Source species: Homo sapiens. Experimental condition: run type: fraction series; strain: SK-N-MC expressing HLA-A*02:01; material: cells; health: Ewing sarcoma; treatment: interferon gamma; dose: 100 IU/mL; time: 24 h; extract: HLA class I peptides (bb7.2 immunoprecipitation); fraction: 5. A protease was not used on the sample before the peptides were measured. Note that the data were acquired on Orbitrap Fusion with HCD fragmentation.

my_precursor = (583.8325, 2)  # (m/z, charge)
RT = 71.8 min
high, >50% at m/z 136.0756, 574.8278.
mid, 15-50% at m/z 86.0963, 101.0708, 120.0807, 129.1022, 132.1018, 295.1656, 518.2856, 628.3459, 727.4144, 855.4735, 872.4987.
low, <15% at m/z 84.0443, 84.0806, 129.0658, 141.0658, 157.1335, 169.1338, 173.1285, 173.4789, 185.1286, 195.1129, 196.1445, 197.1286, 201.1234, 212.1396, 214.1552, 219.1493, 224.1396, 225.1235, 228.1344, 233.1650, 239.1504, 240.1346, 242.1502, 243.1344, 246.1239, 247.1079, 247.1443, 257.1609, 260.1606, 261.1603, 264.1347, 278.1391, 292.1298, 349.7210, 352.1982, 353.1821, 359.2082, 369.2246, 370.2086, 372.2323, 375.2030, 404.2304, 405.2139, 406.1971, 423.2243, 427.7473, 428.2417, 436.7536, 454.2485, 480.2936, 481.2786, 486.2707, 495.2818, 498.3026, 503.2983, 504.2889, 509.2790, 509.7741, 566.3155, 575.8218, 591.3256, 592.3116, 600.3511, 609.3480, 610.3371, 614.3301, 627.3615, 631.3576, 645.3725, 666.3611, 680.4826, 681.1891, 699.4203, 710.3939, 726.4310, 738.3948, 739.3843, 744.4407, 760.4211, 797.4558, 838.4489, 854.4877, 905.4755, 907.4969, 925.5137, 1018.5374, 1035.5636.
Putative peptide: QLQKFVQYL, 99%
PTMs: none
Calculated mass: 1165.6495 Da
Mass error: +0.8 ppm
Matched intensity: 75%
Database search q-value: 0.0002
Neutral mass: 1165.650 Da
Identified fragments:
ion	m/z
p-H2O²⁺	574.8278
immonium Y	136.0756
y2	295.1656
b7-NH3	855.4735
b7	872.4987
b8²⁺	518.2856
immonium L/I	86.0963
immonium F	120.0807
b6-NH3	727.4144
b5-NH3	628.3459
a1	101.0708
y1	132.1018
a2	214.1552
immonium Q-NH3	84.0443
y3	423.2243
b6	744.4407
y7	925.5137
b2	242.1502
b3-NH3	353.1821
b3-H2O	352.1982
immonium K-NH3	84.0806
b8-NH3	1018.5374
b8-NH3²⁺	509.7741
b2-H2O	224.1396
b7-H2O	854.4877
y3-H2O	405.2139
y6	797.4558
b2-NH3	225.1235
b8-H2O²⁺	509.2790
b7²⁺	436.7536
VQ internal	228.1344
b3	370.2086
FV-CO internal	219.1493
QKFV internal	503.2983
b6-H2O	726.4310
b4-NH3	481.2786
FV internal	247.1443
b5	645.3725
b4-H2O	480.2936
FVQ internal	375.2030
b7-NH3²⁺	428.2417
QY-CO internal	264.1347
QY internal	292.1298
b5-H2O	627.3615
b8	1035.5636
y3-NH3	406.1971
QKF internal	404.2304
b7-H2O²⁺	427.7473
b4	498.3026
QK internal	257.1609